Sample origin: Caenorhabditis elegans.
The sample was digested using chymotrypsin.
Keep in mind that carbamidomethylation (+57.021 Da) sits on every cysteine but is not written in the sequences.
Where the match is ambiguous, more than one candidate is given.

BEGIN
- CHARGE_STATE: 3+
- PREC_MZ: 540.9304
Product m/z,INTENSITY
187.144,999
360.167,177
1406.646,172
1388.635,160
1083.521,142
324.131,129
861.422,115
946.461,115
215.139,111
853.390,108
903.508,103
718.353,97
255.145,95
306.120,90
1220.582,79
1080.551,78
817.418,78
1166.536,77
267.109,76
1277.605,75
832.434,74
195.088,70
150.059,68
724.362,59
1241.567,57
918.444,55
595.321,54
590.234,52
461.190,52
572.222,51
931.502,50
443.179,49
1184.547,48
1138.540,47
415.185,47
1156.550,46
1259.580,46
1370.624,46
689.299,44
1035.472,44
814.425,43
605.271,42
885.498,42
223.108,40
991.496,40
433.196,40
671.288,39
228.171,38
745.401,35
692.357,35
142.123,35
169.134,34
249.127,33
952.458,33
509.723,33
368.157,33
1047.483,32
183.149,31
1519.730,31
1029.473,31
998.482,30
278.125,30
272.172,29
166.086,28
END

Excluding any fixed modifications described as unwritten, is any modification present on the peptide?
Nope.

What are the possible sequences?
TIEGHHEVKTEHGF
Match confidence: firm
Close rivals: none

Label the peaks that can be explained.
187.144 → a2
360.167 → y3
1406.646 → y12
1388.635 → y12-H2O
1083.521 → y9
324.131 → internal-EGH
946.461 → y8
215.139 → b2
718.353 → y6
306.120 → internal-EGH-H2O
1220.582 → y10
817.418 → y7
267.109 → internal-HE
1277.605 → y11
195.088 → internal-GH
461.190 → internal-EGHH
223.108 → y2
228.171 → internal-VK
368.157 → internal-TEH
1519.730 → y13
166.086 → y1